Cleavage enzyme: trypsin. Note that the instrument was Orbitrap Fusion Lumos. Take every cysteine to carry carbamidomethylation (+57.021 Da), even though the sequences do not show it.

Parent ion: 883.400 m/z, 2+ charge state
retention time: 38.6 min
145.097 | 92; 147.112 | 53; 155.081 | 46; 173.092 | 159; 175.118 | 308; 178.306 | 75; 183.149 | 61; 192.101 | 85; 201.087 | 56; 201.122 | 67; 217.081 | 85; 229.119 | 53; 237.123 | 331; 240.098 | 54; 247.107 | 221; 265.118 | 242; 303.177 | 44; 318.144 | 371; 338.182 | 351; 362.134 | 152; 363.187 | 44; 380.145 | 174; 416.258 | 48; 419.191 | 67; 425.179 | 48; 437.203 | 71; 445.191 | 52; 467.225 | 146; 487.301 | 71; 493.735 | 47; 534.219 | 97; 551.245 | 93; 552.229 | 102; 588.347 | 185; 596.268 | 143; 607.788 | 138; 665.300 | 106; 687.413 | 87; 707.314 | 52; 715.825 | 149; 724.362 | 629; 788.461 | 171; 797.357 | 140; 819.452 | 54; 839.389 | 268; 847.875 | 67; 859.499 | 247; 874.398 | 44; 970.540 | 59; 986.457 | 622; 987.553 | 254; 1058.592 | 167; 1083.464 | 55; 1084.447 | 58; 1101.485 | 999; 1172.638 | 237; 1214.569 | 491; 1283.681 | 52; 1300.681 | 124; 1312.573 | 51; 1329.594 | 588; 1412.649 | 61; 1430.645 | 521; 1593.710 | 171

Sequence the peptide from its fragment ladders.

At charge 2+, a precursor m/z of 883.400 gives a neutral mass of 1764.785 Da.

Series: y; read from: C-terminus; start: water plus a proton (19.018):
y1 175.118: +156.100 = R
y2 338.182: +163.064 = Y
y3 467.225: +129.043 = E
y4 596.268: +129.043 = E
y5 724.362: +128.094 = K
y6 839.389: +115.027 = D
y7 986.457: +147.068 = F
y8 1101.485: +115.028 = D
y9 1214.569: +113.084 = L/I
y10 1329.594: +115.025 = D
y11 1430.645: +101.051 = T
y12 1593.710: +163.065 = Y
From the final y ion to the whole peptide (MH+): 172.08 = a gap, perhaps A + T

b ladder from the N-terminus, baseline proton = 1.007:
b2 173.092: +172.085 = a gap, perhaps A + T
b4 437.203: +264.111 = a gap, perhaps T + Y
b5 552.229: +115.026 = D

Sequence with mass gaps: <172.085>YTDLDFDKEEYR. L = Leu or Ile.

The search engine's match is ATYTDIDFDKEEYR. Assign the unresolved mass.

Gap 172.085 -> AT (172.085)
The peptide's calculated mass is 1764.784 Da.

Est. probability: 0.99
Assigned peaks: 175.118 [y1] | 338.182 [y2] | 467.225 [y3] | 596.268 [y4] | 724.362 [y5] | 839.389 [y6] | 986.457 [y7] | 493.735 [y7^2] | 1101.485 [y8] | 551.245 [y8^2] | 1214.569 [y9] | 607.788 [y9^2] | 1329.594 [y10] | 665.300 [y10^2] | 1430.645 [y11] | 715.825 [y11^2] | 1593.710 [y12] | 797.357 [y12^2] | 847.875 [y13^2] | 173.092 [b2] | 437.203 [b4] | 552.229 [b5] | 1083.464 [y8-H2O] | 1312.573 [y10-NH3] | 707.314 [y11-NH3^2] | 155.081 [b2-H2O] | 318.144 [b3-H2O] | 419.191 [b4-H2O] | 534.219 [b5-H2O] | 145.097 [a2] | 874.398 [parent-H2O^2] | 201.122 [DI-CO internal] | 217.081 [TD internal] | 229.119 [DI internal] | 237.123 [TY-CO internal] | 247.107 [TY-H2O internal] | 265.118 [TY internal] | 362.134 [YTD-H2O internal] | 380.145 [YTD internal] | 445.191 [TDID internal]